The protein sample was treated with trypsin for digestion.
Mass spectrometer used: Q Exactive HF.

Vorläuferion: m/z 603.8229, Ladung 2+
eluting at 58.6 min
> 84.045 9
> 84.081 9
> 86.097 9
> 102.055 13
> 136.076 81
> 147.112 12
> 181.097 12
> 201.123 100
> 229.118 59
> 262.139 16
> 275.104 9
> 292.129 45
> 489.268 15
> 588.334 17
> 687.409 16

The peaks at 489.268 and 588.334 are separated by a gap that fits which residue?
The match is valine (V): gap 99.066, residue mass 99.068.

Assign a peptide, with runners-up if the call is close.
  VEYQVVNLDK (0.99)

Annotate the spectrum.
a2 201.123, imm Y 136.076, b2 229.118, internal YQ 292.129, y5 588.334, y6 687.409, y2 262.139, y4 489.268, imm E 102.055, y1 147.112, imm E-H2O 84.045, imm K-NH3 84.081, imm L/I 86.097

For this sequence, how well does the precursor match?
+1.7 ppm, based on a calculated m/z of 603.8219.

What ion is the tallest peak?
For m/z 201.123, the assignment is a2: the first 2 residues (VE), charge 1+, minus CO.